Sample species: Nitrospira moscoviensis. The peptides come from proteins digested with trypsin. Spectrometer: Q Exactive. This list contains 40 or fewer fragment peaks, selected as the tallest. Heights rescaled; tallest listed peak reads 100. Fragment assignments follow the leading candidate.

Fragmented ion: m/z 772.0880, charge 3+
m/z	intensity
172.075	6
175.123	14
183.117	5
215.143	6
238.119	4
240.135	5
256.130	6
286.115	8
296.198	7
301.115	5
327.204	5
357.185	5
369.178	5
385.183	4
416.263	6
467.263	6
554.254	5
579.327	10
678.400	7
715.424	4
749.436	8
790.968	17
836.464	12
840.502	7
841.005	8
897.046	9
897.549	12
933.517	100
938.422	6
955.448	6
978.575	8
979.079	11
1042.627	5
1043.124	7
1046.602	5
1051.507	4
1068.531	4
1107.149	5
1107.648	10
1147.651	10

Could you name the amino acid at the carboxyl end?
Residue: arginine (R).

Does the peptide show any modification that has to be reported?
No modifications to list.

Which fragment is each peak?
[(416.263, "y4"), (579.327, "y5"), (678.400, "y6"), (749.436, "y7"), (836.464, "y8"), (933.517, "y9"), (467.263, "y9(2+)"), (1046.602, "y10"), (1147.651, "y11"), (286.115, "b3"), (385.183, "b4"), (955.448, "b9"), (1068.531, "b10"), (938.422, "b9-NH3"), (1051.507, "b10-NH3"), (238.119, "int(PSA-H2O)"), (256.130, "int(PSA)"), (327.204, "int(VNL)")]

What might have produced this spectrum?
GNNVNLEDVLVTIPSAVYGALR (confidence 0.99)

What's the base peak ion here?
m/z 933.517 is y9: the last 9 residues (PSAVYGALR), charge 1+.